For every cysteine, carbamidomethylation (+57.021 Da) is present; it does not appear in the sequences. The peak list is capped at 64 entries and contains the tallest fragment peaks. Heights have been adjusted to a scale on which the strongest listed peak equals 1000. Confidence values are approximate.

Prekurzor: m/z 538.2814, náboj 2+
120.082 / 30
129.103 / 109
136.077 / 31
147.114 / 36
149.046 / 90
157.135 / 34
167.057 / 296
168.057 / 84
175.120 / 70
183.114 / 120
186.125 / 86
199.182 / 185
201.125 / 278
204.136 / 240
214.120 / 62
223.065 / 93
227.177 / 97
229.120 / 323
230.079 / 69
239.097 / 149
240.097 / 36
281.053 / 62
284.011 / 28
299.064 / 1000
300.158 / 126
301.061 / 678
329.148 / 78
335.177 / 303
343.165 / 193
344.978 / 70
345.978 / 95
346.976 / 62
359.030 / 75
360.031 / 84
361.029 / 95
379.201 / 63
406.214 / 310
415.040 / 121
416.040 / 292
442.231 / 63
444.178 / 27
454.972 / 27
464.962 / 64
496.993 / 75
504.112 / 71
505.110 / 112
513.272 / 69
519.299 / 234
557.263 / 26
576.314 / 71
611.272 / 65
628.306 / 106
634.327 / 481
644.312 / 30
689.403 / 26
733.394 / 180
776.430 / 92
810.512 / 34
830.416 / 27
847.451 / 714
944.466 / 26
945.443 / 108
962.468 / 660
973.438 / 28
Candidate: IDNVDLAMGK
Posterior probability: 99%
Molecular formula: C45H78N12O16S
Calculated monoisotopic mass: 1074.5379 Da
Precursor error: +9.6 ppm
Bonds covered: 9 of 9
Protein's organism: Homo sapiens
Precursor neutral mass: 1074.548 Da
Order not shown by the fragments: none
Peak labels: 129.103 y1-H2O, 147.114 y1, 186.125 y2-H2O, 201.125 a2, 204.136 y2, 214.120 int(NV), 229.120 b2, 230.079 int(DN), 300.158 int(DLA), 329.148 int(DNV), 335.177 y3, 343.165 b3, 406.214 y4, 442.231 b4, 444.178 int(DNVD), 519.299 y5, 557.263 b5, 634.327 y6, 733.394 y7, 830.416 y8-NH3, 944.466 y9-H2O, 945.443 y9-NH3, 962.468 y9

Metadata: The origin of the sample is Homo sapiens. Fragment ions were generated by HCD.